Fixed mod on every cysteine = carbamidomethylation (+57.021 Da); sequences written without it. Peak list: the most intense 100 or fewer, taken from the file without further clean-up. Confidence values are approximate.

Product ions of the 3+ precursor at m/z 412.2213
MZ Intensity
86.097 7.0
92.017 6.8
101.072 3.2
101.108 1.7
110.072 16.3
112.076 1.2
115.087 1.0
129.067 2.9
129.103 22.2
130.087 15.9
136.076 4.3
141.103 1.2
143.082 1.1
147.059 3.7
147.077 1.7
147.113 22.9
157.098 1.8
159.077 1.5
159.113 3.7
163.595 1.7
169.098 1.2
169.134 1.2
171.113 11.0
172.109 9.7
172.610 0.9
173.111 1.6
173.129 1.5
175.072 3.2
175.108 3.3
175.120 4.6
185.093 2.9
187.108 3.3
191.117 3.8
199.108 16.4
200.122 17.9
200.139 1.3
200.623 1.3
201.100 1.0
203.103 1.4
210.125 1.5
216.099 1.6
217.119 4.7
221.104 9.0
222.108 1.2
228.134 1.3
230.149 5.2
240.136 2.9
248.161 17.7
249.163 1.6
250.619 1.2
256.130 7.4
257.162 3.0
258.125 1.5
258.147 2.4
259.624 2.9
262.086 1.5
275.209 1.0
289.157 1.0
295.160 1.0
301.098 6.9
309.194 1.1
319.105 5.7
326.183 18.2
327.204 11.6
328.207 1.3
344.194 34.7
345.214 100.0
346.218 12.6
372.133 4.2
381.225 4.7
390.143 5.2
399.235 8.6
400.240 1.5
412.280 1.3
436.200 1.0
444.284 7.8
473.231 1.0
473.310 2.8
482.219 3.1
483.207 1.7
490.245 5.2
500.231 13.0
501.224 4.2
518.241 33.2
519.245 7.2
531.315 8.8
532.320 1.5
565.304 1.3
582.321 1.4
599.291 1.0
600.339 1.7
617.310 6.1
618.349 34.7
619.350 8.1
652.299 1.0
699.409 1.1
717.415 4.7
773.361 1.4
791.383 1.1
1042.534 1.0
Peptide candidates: unknown
Neutral mass: 1233.642 Da

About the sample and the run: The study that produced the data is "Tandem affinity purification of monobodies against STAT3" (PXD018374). The sample was prepared from Homo sapiens. Acquisition instrument: Q Exactive.